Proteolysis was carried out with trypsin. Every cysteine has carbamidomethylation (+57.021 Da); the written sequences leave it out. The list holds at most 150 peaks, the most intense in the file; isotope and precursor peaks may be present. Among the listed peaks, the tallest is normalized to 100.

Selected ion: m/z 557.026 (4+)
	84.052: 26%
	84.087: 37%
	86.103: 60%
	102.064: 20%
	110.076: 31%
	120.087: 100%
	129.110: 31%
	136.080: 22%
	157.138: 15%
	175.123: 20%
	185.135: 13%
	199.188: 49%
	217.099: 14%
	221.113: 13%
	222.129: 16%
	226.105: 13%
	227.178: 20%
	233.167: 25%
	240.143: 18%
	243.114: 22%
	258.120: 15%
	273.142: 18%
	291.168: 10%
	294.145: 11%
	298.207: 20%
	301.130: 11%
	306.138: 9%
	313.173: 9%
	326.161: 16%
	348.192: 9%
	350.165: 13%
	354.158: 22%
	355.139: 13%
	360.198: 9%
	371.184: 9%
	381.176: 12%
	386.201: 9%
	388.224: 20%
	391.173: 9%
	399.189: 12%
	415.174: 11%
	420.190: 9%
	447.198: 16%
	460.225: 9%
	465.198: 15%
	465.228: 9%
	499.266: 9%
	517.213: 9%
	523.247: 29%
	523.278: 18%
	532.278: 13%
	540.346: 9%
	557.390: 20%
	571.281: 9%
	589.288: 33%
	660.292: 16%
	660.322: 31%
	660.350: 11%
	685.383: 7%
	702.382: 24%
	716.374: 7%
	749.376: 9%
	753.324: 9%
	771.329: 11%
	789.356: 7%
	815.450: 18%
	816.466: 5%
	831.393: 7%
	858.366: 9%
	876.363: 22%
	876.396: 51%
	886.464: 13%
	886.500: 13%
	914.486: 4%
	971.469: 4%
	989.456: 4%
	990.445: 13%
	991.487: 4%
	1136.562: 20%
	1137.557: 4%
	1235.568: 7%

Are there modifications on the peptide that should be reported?
No, none to report.

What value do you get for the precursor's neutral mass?
In daltons, 2224.075, from (m/z − 1.00728) × 4.

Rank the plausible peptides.
KQNQFSEQVFLSEHYNAR
Assignment confidence: very high, 99%
Other possibilities: none

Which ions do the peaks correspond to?
876.396 = y7, 129.110 = immonium R, 660.322 = y5, 523.247 = y4, 1136.562 = y9, 175.123 = y1, 240.143 = b2-NH3, 990.445 = b8, 771.329 = y6-H2O, 360.198 = y3, 499.266 = b4, 858.366 = y7-H2O, 789.356 = y6, 1235.568 = y10, 971.469 = y8-H2O, 989.456 = y8, 1137.557 = y9+i
Probable co-eluting peptide: LIALLGPSGSGK/2 at m/z 556.83, with 227.178 = b2, 291.168 = y3, 298.207 = b3, 348.192 = y4, 532.278 = y6, 589.288 = y7, 702.382 = y8, 815.450 = y9, 886.500 = y10